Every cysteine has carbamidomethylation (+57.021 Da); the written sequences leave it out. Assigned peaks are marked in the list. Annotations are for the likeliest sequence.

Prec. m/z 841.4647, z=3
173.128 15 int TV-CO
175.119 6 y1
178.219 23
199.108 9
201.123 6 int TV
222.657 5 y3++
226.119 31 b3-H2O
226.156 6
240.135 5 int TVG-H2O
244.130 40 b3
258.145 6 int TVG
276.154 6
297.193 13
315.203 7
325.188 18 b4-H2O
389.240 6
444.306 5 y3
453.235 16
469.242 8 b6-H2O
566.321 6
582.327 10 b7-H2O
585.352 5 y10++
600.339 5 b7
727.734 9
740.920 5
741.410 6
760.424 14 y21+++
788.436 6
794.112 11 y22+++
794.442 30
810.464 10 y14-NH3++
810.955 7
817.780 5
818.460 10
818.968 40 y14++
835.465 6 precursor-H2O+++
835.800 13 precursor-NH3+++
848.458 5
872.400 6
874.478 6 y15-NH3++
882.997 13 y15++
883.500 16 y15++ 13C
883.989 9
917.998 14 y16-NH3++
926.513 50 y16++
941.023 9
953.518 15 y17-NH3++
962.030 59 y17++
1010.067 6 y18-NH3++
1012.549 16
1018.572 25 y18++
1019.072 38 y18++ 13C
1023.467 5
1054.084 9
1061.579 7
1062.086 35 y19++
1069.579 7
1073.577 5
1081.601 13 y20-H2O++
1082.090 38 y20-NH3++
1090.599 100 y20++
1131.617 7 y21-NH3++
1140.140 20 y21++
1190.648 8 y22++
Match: AATVGSLASQPLQERAQALGERLR
How sure: 0.99
Calculated mass: 2521.3725 Da
Error: -0.1 ppm
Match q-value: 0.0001
From protein: Apolipoprotein E (APOE, I2CYL7)
Residues: 210-233
Residues the ladder does not order: P11-E14, R15-E21, R22-L23

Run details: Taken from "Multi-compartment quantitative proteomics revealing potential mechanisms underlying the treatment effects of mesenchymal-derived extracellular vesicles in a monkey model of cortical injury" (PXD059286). Sample source (organism): Macaca mulatta. Recorded for this sample: material: depleted plasma; health: cortical injury of primary motor cortex; time: 14 days after injury (before second infusion). Enzyme: trypsin. Mass spectrometer: Orbitrap Fusion Lumos. Fragmentation method: HCD.